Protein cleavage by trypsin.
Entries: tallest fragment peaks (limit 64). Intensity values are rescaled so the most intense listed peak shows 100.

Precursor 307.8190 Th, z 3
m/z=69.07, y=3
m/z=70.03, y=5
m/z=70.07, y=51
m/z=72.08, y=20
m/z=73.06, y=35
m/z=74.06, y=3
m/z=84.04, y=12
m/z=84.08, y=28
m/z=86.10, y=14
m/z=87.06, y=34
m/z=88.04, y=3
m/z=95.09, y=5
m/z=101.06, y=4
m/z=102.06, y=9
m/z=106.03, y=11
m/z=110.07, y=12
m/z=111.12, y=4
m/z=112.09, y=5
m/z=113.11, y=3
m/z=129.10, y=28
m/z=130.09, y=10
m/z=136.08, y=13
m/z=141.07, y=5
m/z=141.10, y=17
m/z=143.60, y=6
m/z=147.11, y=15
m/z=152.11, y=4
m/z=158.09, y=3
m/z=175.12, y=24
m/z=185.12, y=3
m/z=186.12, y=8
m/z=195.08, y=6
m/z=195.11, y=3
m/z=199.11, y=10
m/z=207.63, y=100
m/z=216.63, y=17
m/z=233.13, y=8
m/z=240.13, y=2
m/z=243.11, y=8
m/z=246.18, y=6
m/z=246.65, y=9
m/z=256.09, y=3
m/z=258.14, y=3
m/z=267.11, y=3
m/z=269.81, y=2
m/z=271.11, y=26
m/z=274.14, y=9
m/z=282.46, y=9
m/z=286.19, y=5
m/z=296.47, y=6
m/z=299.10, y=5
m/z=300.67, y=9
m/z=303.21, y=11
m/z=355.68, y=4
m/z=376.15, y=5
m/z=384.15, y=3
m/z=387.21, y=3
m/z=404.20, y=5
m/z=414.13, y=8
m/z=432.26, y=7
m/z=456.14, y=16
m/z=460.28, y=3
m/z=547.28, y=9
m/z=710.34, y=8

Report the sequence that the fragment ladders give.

Neutral precursor mass: 920.435 Da, from m/z 307.8190 at charge 3+.

y ions: C-terminus first, starting mass water plus a proton (19.018):
y1 175.12: +156.10 = R
y2 303.21: +128.09 = K
y3 432.26: +129.05 = E
y4 547.28: +115.02 = D
y5 710.34: +163.06 = Y
The whole peptide (MH+) lies 211.10 above the last y ion, matching a gap that could be N + P

That gives [gap 211.10]YDEKR; these steps do not settle the rest.

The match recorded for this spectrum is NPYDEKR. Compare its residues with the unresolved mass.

Gap 211.10 -> NP (211.096)
Its calculated mass is 920.435 Da, and the precursor gives 920.435.

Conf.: high
Fragment annotation: 70.07 is imm(P), 84.04 is imm(E-H2O), 84.08 is imm(K-NH3), 87.06 is a1, 88.04 is imm(D), 102.06 is imm(E), 112.09 is imm(R-NH3), 136.08 is imm(Y), 143.60 is y2-NH3²⁺, 152.11 is y2²⁺, 158.09 is y1-NH3, 175.12 is y1, 195.08 is b2-NH3, 207.63 is y3-H2O²⁺, 216.63 is y3²⁺, 240.13 is internal-EK-H2O, 258.14 is internal-EK, 269.81 is y6³⁺, 274.14 is y4²⁺, 286.19 is y2-NH3, 303.21 is y2, 355.68 is y5²⁺, 376.15 is internal-PYD, 404.20 is y6²⁺, 432.26 is y3, 547.28 is y4, 710.34 is y5